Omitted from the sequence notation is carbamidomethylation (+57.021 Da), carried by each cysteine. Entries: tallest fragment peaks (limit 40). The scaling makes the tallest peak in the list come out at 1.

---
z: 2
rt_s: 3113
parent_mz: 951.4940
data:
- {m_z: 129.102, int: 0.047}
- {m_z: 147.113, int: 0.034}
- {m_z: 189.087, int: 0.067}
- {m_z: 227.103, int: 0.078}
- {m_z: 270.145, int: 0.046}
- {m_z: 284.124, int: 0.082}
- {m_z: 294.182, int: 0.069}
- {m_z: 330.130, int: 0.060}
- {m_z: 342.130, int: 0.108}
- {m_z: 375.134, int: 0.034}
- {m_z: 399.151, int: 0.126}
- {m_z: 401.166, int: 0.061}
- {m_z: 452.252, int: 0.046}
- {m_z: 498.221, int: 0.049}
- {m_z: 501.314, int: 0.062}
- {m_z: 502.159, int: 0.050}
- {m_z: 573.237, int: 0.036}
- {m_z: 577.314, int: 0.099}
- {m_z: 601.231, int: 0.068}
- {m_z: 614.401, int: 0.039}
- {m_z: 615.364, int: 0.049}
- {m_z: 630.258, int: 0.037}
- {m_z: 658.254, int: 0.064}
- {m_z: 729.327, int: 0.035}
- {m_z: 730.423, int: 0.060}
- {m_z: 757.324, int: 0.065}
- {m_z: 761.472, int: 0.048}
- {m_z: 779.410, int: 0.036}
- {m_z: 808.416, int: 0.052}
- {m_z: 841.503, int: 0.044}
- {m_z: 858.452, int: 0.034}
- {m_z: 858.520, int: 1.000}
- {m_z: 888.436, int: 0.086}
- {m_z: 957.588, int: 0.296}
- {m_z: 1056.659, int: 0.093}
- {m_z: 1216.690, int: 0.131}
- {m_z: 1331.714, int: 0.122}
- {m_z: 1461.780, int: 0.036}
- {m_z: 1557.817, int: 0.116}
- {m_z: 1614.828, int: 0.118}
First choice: STVGPEDCVVPFLTRPK (99%)
Modified residues: only the fixed ones; Calculated mass: 1900.9717 Da; Share of listed intensity explained: 75%; Neutral mass: 1900.973 Da
Annotated peaks: y1-H2O = 129.102, y1 = 147.113, b2 = 189.087, internal-PE = 227.103, b3-H2O = 270.145, internal-GPE = 284.124, internal-PED = 342.130, internal-DCV = 375.134, internal-GPED = 399.151, y4 = 501.314, internal-PEDC = 502.159, internal-PEDCV = 601.231, y5 = 614.401, internal-PFLTR = 615.364, y6 = 761.472, y13++ = 779.410, y7 = 858.520, y8 = 957.588, y9 = 1056.659, y10 = 1216.690, y11 = 1331.714, y13 = 1557.817, y14 = 1614.828

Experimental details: Sample: Homo sapiens. Sample conditions: clinical group: histologically normal; time: adult; material: monocytes; extract: basic reversed-phase peptide fractionation; method: basic reversed-phase fractionation, LTQ Orbitrap Elite; fraction: 20. Precursor fragmentation: HCD.